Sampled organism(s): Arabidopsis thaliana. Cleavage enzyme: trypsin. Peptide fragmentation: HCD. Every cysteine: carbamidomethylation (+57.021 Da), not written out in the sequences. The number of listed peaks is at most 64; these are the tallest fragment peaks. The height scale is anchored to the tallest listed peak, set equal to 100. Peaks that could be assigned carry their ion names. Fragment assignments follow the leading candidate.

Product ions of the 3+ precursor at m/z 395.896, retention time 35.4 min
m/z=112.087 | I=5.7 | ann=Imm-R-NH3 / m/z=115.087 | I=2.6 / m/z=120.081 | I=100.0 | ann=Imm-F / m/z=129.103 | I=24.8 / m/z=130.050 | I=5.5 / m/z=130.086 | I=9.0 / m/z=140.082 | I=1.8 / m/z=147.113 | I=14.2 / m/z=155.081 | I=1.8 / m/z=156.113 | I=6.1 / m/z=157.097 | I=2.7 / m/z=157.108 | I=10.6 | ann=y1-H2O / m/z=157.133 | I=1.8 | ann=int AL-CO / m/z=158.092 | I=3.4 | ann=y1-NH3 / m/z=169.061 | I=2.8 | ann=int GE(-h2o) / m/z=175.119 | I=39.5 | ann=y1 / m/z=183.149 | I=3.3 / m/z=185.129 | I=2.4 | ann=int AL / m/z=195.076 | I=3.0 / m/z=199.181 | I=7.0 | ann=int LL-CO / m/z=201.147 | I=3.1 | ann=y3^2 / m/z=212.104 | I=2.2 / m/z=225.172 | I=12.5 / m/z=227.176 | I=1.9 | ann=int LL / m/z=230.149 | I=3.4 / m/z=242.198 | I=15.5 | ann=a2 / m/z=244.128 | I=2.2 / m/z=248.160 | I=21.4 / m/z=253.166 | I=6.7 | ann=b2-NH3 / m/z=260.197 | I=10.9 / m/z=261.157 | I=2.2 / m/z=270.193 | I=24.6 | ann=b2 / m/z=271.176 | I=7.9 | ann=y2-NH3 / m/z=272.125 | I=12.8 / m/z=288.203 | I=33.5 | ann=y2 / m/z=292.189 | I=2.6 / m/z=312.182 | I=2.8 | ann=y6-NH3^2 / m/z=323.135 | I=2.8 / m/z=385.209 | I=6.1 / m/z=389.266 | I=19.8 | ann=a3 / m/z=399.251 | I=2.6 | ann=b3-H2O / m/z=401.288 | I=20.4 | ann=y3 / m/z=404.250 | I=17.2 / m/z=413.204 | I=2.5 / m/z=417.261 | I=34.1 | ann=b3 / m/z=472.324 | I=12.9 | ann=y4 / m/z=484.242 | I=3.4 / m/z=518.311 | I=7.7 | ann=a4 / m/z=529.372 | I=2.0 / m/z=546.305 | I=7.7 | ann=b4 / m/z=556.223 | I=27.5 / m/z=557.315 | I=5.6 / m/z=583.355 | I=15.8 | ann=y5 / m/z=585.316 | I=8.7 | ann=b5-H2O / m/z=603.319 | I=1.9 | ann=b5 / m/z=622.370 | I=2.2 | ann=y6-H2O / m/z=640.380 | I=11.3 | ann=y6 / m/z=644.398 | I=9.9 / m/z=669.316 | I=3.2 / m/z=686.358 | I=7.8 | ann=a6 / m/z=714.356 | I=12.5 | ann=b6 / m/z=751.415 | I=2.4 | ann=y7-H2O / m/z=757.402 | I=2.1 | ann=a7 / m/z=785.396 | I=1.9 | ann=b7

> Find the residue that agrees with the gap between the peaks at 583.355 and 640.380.
Gap: 57.025 | Match: glycine (G) | Residue mass: 57.021

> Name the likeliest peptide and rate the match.
RIFEGE(-h2o)ALLR - very likely

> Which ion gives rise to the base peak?
Identity of m/z 120.081: Imm-F - the immonium ion of phenylalanine.

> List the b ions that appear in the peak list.
b2, b3, b4, b5, b6 and b7.